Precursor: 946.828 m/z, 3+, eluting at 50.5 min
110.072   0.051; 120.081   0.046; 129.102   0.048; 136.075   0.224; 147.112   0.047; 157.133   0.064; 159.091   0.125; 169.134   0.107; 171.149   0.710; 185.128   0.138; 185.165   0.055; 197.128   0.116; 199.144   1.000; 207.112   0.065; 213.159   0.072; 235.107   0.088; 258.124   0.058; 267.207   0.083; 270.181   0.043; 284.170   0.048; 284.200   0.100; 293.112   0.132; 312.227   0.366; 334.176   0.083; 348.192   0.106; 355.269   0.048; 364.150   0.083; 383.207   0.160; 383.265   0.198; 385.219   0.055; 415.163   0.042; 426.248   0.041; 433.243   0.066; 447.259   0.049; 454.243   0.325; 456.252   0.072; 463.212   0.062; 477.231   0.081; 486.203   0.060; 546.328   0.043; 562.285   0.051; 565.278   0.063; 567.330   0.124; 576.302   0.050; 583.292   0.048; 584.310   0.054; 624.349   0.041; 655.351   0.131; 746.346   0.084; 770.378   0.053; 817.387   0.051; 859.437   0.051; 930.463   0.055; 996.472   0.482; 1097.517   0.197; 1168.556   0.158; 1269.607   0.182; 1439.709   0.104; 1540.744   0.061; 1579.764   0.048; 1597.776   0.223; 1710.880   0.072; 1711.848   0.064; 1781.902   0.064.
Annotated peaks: 147.11 y1 +K, 284.17 y2 +H, 385.22 y3 +T, 456.25 y4 +A, 584.31 y5 +Q, 655.35 y6 +A, 770.38 y7 +D, 996.47 y9 +PE, 1097.52 y10 +T, 1168.56 y11 +A, 1269.61 y12 +T, 1439.71 y14 +GL, 1540.74 y15 +T, 1597.78 y16 +G, 1781.90 y18 +AI, 199.14 b2 +VV, 312.23 b3 +I, 383.27 b4 +A, 546.33 b5 +Y, 129.10 y1-H2O, 1579.76 y16-H2O, 171.15 a2, 355.27 a4, 157.13 int IA-CO, 169.13 int PV-CO, 185.13 int IA, 185.17 int VI-CO, 197.13 int PV, 207.11 int AY-CO, 213.16 int VI, 235.11 int AY, 258.12 int WA, 293.11 int YE, 348.19 int IAY, 364.15 int AYE, 383.21 int PVW, 447.26 int VIAY, 454.24 int PVWA, 477.23 int IAYE, 567.33 int PVWAI, 624.35 int PVWAIG, 110.07 imm. H, 136.08 imm. Y, 159.09 imm. W
Proposed sequence: VVIAYEPVWAIGTGLTATPEDAQATHK
Probability: 70%
Close rivals: VVLAYEPVWAIGTGLTATPEDAQATHK [30%]
Leucine and isoleucine cannot be told apart here.

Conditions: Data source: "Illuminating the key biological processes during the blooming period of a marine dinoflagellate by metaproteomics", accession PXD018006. The analysed material came from Prorocentrum donghaiense. Trypsin digestion, Strata-X C18 desalting, high-pH reversed-phase fractionation into 10 fractions, each analysed twice by nano-LC-MS/MS on a Q Exactive HF, data-dependent top-30 acquisition, label-free. The sample: material: cells (field phytoplankton); setting: coastal sea, dinoflagellate bloom area; extract: tryptic peptides, high-pH reversed-phase fraction. Proteins were cut into peptides with trypsin. Precursors were fragmented using HCD; instrument: Q Exactive HF.